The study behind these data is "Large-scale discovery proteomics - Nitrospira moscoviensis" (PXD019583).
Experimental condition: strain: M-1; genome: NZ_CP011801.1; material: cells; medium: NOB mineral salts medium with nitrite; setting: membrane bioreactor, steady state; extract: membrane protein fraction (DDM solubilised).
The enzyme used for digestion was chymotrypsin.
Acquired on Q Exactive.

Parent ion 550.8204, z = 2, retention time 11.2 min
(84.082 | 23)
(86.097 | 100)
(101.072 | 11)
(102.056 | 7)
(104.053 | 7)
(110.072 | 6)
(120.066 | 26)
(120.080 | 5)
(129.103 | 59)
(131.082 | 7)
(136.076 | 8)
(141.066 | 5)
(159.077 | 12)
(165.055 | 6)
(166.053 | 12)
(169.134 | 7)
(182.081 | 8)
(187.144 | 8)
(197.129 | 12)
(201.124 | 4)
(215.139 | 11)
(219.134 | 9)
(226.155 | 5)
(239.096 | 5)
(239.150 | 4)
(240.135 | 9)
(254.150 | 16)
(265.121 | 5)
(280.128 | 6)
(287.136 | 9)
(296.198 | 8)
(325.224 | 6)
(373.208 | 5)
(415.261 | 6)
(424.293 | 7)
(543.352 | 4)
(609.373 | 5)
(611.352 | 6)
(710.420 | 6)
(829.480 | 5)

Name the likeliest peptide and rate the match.
GTITGQKPVVT - near certain, 99%

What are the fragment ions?
120.066  y_1
219.134  y_2
543.352  y_5
829.480  y_8
159.077  b_2
373.208  b_4
102.056  y_1-H2O
201.124  y_2-H2O
710.420  y_7-H2O
141.066  b_2-H2O
254.150  b_3-H2O
131.082  a_2
169.134  internal PV-CO
187.144  internal TI-CO
197.129  internal PV
215.139  internal TI
226.155  internal KP
287.136  internal TGQ
296.198  internal PVV
325.224  internal KPV
424.293  internal KPVV
84.082  imm. K-NH3
86.097  imm. L/I
101.072  imm. Q